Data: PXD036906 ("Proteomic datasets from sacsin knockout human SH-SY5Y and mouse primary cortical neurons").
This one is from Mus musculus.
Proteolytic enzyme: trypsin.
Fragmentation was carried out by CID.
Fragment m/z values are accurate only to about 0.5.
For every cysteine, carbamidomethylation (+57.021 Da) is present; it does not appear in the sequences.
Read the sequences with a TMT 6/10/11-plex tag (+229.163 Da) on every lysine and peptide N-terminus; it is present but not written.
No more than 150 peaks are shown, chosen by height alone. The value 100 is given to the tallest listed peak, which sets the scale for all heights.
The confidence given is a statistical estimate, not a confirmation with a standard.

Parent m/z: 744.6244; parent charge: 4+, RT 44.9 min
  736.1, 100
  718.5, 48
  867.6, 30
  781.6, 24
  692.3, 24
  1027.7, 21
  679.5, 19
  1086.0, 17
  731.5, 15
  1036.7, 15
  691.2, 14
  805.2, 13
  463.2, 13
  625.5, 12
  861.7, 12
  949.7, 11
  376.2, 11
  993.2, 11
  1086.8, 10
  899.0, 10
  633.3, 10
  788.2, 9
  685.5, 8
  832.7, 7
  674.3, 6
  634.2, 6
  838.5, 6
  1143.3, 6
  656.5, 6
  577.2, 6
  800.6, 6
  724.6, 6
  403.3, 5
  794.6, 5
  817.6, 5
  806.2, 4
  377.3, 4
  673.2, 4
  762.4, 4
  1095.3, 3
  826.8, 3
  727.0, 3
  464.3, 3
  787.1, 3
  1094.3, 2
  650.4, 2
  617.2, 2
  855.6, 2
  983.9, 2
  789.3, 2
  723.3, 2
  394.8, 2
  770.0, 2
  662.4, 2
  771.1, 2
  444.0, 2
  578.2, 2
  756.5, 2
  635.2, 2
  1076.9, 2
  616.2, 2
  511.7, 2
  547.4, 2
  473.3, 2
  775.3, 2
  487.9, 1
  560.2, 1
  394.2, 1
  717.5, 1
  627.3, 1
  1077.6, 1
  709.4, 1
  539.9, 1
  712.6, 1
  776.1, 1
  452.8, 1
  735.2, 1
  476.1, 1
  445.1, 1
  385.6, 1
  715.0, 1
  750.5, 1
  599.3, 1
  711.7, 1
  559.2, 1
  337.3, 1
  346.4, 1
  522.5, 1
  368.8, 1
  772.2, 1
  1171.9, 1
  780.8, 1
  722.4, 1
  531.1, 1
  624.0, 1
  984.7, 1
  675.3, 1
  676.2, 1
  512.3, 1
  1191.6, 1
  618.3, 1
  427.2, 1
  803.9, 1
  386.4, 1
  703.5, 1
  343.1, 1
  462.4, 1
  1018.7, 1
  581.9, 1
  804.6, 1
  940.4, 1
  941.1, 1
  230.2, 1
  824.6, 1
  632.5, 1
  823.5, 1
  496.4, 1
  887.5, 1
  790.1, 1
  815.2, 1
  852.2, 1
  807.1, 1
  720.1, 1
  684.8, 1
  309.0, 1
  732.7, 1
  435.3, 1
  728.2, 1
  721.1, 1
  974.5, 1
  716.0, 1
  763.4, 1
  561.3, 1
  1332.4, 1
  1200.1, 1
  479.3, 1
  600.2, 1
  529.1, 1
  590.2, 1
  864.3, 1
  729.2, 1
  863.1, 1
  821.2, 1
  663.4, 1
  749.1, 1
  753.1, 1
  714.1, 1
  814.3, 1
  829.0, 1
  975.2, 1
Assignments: 376.2 = y1, 377.3 = y1 M+1, 403.3 = y6²⁺, 463.2 = y2, 464.3 = y2 M+1, 577.2 = y3, 578.2 = y3 M+1, 617.2 = y4-NH3, 618.3 = y4-NH3 M+1, 625.5 = b9²⁺, 673.2 = y5-H2O, 691.2 = y5, 731.5 = b11²⁺, 788.2 = b5, 789.3 = b5 M+1, 805.2 = y6, 806.2 = y6 M+1, 817.6 = b13²⁺, 899.0 = b14²⁺, 949.7 = b15²⁺, 983.9 = b16-H2O²⁺, 993.2 = b16²⁺, 1027.7 = b17-H2O²⁺ or b17-NH3²⁺, 1036.7 = b17²⁺, 1086.0 = b18²⁺, 1094.3 = y19²⁺
Proposed peptides:
1. TLTENYAARPDGDYTSSVNGGNSK 99%
Mods: only the fixed ones
Elemental formula: C120[13C]8H201N33[15N]2O46
Bond coverage: 13 of 23
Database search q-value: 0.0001
Source protein: Zinc finger C2HC domain-containing protein 1A (Zc2hc1a, Q8BJH1)
Taxon: Mus musculus